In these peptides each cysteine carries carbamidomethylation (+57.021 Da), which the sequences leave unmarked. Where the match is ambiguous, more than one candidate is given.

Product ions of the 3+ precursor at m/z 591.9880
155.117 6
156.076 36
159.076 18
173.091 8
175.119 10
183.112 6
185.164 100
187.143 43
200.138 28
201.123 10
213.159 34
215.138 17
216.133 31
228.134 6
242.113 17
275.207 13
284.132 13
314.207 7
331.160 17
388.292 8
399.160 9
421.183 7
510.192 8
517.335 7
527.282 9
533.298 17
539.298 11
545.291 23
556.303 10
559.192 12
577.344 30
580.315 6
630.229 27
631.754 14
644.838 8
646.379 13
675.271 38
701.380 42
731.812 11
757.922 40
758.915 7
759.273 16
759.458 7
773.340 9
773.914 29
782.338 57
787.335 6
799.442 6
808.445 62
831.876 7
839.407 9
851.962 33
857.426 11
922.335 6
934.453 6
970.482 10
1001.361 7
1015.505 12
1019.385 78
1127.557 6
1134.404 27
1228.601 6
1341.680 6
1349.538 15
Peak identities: 275.207 y2 +KK, 388.292 y3 +I, 517.335 y4 +E, 646.379 y5 +E, 759.458 y6 +L, 644.838 y10 2+, 701.380 y11 2+ +L, 757.922 y12 2+ +L, 808.445 y13 2+ +T, 539.298 y13 3+, 851.962 y14 2+ +S, 159.076 b2 +AS, 1015.505 b9, 799.442 y13-H2O 2+, 242.113 b3-H2O
Top candidate: ASTLLRDEELEEIKK (99%)
Formula: C76H132N20O28 | Mass error: -5.5 ppm | Intensity explained: 25% | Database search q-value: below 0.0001 | Stretches of unproven order: R6-E9

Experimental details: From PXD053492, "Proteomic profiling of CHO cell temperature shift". Origin (species): Cricetulus griseus. Sample conditions: strain: CHO-K1 (monoclonal antibody producing); material: cells; medium: SFM-II; treatment: temperature shift to 31 °C. The digest was prepared with trypsin. MS/MS on Orbitrap Eclipse, fragmentation by HCD.